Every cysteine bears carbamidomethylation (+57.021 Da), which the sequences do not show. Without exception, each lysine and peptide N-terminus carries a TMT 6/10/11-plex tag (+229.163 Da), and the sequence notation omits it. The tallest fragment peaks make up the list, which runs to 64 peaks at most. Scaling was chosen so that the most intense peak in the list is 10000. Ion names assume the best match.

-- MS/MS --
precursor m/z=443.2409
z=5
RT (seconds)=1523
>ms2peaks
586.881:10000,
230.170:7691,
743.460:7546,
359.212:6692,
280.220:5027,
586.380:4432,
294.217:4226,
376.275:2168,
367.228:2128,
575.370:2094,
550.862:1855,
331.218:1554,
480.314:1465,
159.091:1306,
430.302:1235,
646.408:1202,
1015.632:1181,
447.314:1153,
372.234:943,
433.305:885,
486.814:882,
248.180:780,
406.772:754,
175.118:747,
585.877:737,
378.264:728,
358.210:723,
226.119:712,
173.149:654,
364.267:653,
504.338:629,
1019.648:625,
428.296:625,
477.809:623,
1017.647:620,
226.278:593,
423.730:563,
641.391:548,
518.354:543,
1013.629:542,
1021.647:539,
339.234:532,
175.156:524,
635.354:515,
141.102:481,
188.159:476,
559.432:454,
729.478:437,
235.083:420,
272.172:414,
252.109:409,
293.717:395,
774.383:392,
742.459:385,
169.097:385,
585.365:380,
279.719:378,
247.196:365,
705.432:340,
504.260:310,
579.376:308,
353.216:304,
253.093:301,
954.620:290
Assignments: y1+ (376.275) | y2+ (504.338) | y3+ (641.391) | y6++ (504.260) | b1+ (367.228) | b2+ (480.314) | b4+ (705.432) | b4++ (353.216) | a1+ (339.234) | W immonium (159.091) | tag ion (230.170)
Interpretation: HLPQQWSVDHNHQK (90%)
Modifications: only the fixed ones
Molecular formula: C93[13C]8H152N28[15N]2O26
Calculated mass: 2211.1703 Da
Precursor mass error: -1.0 ppm
Explained intensity: 20%
Protein match: Exonuclease 3'-5' domain-containing protein 2 (EXD2, Q9NVH0)
Taxon: Homo sapiens
Order not fixed by the main ion series: P3-Q4, Q5-V8, D9-N11

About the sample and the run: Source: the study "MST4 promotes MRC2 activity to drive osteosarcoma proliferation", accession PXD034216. The sample is from Homo sapiens. Sample conditions: strain: SaOS-2; material: osteosarcoma cells; tmt mix: MST4 overexpression and empty vector control, three replicates each. Proteolysis was carried out with trypsin. Spectra from Orbitrap Fusion, fragmentation method HCD.